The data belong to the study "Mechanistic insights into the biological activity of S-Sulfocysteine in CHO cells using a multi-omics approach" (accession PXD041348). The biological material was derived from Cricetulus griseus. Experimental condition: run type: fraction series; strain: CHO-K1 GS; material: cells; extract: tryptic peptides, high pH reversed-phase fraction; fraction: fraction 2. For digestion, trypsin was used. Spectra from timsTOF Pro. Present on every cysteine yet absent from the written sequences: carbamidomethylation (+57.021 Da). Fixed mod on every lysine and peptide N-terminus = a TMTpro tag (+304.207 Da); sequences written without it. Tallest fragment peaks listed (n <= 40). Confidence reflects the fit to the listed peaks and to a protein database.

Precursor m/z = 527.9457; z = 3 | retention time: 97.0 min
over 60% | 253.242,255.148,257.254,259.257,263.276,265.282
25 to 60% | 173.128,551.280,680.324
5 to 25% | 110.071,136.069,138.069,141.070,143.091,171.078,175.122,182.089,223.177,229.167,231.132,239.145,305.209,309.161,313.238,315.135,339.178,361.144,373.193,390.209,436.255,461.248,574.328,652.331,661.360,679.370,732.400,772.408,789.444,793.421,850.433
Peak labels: y1 = 175.122, y3 = 390.209, y4 = 461.248, y5 = 574.328, y6 = 661.360, y7 = 732.400, b1 = 436.255, b2 = 551.280, b3 = 680.324, b4 = 793.421, b5 = 850.433, y8-NH3 = 772.408, a3 = 652.331
Candidates:
#1 MDELGASIAQSR (secure, 99%)
PTMs: only the fixed ones
Elemental formula: C59[13C]7H113N17[15N]2O23S
Matched intensity: 23%
Bond coverage: 10 of 11
Residues the ladder does not order: Q10-S11